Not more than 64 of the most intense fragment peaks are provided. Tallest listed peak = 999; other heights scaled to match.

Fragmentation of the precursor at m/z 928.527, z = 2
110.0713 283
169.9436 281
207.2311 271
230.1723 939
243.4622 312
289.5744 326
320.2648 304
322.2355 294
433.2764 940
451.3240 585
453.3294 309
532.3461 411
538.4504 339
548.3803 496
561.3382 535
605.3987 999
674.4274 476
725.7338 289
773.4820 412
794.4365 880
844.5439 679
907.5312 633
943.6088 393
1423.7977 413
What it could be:
1. [TMTpro]-QVFDLSQEGPK[TMTpro] (confidence 0.99)
Mods: a TMTpro tag on the N-terminus and a TMTpro tag on K11; Calculated monoisotopic mass: 1855.0337 Da; Bond coverage: 7 of 10; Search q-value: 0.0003; Protein: Diacylglycerol kinase iota (Dgki, D3YWQ0)
Peak assignments:
- b1, 433.28
- y1, 451.32
- b2, 532.35
- y2, 548.38
- y3, 605.40
- b4, 794.44
- b5, 907.53
- y10, 1423.80

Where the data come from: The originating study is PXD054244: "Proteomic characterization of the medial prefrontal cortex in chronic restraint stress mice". Species: Mus musculus. Sample conditions: material: medial prefrontal cortex. Proteins were cut into peptides with trypsin. The mass spectrometer used for acquisition was Orbitrap Fusion Lumos.